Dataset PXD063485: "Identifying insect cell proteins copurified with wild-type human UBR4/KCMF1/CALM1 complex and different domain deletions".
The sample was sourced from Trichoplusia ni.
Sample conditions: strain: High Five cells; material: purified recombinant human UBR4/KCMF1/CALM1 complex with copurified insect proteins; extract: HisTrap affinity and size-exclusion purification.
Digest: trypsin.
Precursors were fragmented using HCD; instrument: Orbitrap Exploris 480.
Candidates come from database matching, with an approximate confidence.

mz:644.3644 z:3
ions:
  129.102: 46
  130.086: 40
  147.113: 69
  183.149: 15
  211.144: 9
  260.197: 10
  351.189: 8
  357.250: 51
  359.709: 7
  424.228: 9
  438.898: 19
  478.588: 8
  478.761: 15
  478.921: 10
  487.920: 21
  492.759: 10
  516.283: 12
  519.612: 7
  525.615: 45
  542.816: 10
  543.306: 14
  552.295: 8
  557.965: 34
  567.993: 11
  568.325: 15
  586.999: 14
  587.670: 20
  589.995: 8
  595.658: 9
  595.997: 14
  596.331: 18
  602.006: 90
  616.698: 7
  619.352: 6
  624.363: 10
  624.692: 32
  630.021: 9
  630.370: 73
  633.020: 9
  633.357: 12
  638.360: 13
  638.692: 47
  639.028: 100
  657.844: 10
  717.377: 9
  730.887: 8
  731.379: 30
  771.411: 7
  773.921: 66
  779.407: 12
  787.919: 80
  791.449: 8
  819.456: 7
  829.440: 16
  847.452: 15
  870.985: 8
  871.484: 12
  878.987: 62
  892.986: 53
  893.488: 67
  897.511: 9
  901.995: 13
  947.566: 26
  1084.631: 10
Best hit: HGRPGIGATHSSRFIPLK
Confidence: 0.99
PTMs: none; Chemical formula: C86H139N29O22; Precursor mass error: +3.3 ppm; Backbone bonds with an ion: 9 of 17; Source protein: 40S ribosomal protein S15 (LOC113503424, A0A7E5WKH2); Organism: Trichoplusia ni; Order not fixed by the main ion series: G2-R3, P4-T9, S11-R13
Fragment ions:
ion	m/z
y(1)-H2O	129.102
y(1)-NH3	130.086
y(1)	147.113
y(2)	260.197
b(3)	351.189
y(3)	357.250
b(9)²⁺	424.228
b(10)²⁺	492.759
y(9)²⁺	542.816
p-H2O³⁺	638.360
p-NH3³⁺	638.692
p-NH3³⁺ 13C	639.028
b(13)²⁺	657.844
b(14)²⁺	731.379
b(15)-NH3²⁺	779.407
b(15)²⁺	787.919
a(9)	819.456
b(9)-H2O	829.440
b(9)	847.452
b(17)²⁺	892.986
b(17)²⁺ 13C	893.488
y(17)²⁺	897.511
y(8)	947.566
y(9)	1084.631